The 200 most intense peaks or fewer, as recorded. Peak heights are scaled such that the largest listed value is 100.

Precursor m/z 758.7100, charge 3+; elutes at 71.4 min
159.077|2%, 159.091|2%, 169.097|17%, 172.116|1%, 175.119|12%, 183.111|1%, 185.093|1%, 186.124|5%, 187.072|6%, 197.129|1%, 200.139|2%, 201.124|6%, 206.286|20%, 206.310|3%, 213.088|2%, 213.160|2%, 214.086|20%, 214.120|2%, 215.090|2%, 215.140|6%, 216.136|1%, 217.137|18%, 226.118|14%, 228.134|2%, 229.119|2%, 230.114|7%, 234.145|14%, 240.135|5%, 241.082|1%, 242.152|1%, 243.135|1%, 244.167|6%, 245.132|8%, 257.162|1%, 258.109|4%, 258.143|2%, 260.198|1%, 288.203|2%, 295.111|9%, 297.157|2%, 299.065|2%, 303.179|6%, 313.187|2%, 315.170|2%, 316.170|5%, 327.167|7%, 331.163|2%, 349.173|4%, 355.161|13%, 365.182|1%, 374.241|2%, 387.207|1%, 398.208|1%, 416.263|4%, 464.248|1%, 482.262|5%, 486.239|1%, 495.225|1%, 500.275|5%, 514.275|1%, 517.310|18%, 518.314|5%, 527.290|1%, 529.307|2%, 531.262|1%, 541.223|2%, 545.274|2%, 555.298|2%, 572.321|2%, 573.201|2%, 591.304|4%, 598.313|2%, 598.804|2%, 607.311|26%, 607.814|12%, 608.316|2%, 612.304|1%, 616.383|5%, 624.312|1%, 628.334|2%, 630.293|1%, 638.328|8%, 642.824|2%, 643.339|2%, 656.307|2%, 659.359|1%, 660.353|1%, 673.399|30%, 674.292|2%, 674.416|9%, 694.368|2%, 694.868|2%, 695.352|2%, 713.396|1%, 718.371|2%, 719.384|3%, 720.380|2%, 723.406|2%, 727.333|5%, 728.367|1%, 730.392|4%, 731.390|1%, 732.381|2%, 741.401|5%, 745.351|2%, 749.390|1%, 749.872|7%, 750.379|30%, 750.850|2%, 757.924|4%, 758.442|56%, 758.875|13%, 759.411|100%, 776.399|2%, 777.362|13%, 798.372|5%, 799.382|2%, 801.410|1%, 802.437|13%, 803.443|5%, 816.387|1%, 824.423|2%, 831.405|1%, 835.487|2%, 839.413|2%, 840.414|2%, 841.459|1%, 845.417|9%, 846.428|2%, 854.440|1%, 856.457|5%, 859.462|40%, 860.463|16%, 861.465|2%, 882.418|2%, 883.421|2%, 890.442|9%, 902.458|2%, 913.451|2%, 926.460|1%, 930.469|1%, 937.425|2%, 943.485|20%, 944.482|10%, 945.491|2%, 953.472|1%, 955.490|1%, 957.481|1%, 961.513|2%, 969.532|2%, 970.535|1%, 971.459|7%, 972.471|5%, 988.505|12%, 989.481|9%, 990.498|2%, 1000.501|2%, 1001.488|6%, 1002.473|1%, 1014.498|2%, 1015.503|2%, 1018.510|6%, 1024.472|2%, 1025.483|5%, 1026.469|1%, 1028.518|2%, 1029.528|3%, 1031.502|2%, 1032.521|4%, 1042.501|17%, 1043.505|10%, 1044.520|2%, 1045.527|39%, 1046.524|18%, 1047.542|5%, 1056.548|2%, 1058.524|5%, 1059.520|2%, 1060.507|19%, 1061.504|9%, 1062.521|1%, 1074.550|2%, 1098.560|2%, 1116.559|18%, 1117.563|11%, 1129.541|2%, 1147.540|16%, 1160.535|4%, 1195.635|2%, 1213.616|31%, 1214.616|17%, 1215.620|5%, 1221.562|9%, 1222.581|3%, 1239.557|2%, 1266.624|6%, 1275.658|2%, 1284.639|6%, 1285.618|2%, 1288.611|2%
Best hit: [Acetyl]-M[Oxidation]LAAKSADGSAPAGEGEGVTLQR (secure)
Modified residues: acetylation on the N-terminus and oxidation on M1; Intensity explained: 34%; From protein: Large neutral amino acids transporter small subunit 1 (SLC7A5, Q01650); Protein positions: 26-48
Assignments: 175.119 y1, 303.179 y2, 416.263 y3, 517.310 y4, 616.383 y5, 673.399 y6, 802.437 y7, 859.462 y8, 988.505 y9, 1045.527 y10, 1116.559 y11, 1213.616 y12, 607.311 y12(2+), 1284.639 y13, 642.824 y13(2+), 841.459 y8-18, 486.239 y9-17(2+), 1098.560 y11-18, 598.313 y12-18(2+), 598.804 y12-17(2+), 555.298 b5-18, 926.460 b10-64, 226.118 internal PAG, 240.135 internal APA, 258.109 internal AGE, 258.143 internal GVT, 297.157 internal APAG, 327.167 internal SAPA, 355.161 internal PAGE, 541.223 internal PAGEGE, 518.314 y4+i, 607.814 y12(2+)+i, 608.316 y12(2+)+2i, 803.443 y7+i, 860.463 y8+i, 861.465 y8+2i, 1046.524 y10+i, 1117.563 y11+i, 1214.616 y12+i, 1215.620 y12+2i

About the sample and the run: Sample from Homo sapiens. Recorded for this sample: strain: OVISE; material: cultured cells; genotype: ARID1A mutant with tet-inducible wild-type ARID1A; treatment: vehicle (DMSO); time: 96 h; medium: RPMI 1640 with 10% fetal calf serum. Digestion: trypsin. MS2 fragmentation method: HCD.